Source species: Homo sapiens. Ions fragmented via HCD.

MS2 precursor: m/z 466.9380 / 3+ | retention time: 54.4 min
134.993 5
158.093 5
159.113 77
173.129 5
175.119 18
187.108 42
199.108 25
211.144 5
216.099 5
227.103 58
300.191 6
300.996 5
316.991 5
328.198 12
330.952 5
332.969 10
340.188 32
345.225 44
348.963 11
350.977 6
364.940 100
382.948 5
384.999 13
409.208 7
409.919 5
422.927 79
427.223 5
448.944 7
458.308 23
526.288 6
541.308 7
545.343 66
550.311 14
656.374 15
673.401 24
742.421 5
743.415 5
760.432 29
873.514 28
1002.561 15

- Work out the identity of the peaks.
  a2 (159.113), y5 (545.343), PE internal (227.103), y3 (345.225), b2 (187.108), LPE internal (340.188), y7 (760.432), y8 (873.514), PE-CO internal (199.108), y6 (673.401), y4 (458.308), y1 (175.119), y9 (1002.561), y10++ (550.311), y3-NH3 (328.198), y10-H2O++ (541.308), b3 (300.191), b5 (526.288), y1-NH3 (158.093), LP internal (211.144), SQ internal (216.099), PELS internal (427.223), y7-H2O (742.421)

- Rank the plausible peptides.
  SVLPELSQSLGLR, 0.99

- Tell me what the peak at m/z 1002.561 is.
  For m/z 1002.561, the assignment is y9: the last 9 residues (ELSQSLGLR), charge 1+.

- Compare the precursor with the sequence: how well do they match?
  Calculated m/z: 466.9366; error: +3.1 ppm.

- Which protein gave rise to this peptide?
  Mitochondrial mRNA pseudouridine synthase RPUSD3 (RPUSD3, Q6P087), residues 112 to 124.